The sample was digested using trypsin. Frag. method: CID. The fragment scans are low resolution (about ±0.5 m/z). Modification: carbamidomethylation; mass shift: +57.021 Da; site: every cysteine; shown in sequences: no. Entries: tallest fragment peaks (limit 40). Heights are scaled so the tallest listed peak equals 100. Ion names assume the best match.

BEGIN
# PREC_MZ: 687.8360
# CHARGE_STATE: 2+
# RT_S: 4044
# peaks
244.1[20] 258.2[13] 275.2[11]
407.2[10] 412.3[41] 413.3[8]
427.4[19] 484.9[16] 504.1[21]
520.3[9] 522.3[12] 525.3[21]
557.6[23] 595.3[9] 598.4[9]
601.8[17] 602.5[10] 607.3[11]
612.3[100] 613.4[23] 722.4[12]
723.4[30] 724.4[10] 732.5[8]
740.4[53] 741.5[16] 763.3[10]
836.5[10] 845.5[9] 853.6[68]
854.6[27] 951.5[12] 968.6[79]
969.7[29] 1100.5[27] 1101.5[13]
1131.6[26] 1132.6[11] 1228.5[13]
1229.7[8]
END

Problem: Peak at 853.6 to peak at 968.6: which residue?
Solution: Observed difference: 115.0. Matching residue: aspartate (D). Residue mass: 115.0.

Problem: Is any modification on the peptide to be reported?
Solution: Nope.

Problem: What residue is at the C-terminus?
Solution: Lysine, symbol K.

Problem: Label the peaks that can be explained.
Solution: 244.1 b3, 258.2 y2-NH3, 275.2 y2, 407.2 b4, 412.3 y3, 413.3 y3 isotope, 427.4 y7^2+, 484.9 y8^2+, 504.1 b5-H2O, 522.3 b5, 525.3 y4, 595.3 y5-NH3, 601.8 y10^2+, 607.3 a6, 612.3 y5, 613.4 y5 isotope, 722.4 y6-H2O, 723.4 y6-NH3, 724.4 y6-NH3 isotope, 740.4 y6, 741.5 y6 isotope, 763.3 b7, 836.5 y7-NH3, 853.6 y7, 854.6 y7 isotope, 951.5 y8-NH3, 968.6 y8, 969.7 y8 isotope, 1100.5 b10, 1101.5 b10 isotope, 1131.6 y9, 1132.6 y9 isotope, 1228.5 b11, 1229.7 b11 isotope

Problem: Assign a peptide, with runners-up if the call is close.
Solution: DGAYDLQSLHQK [near certain]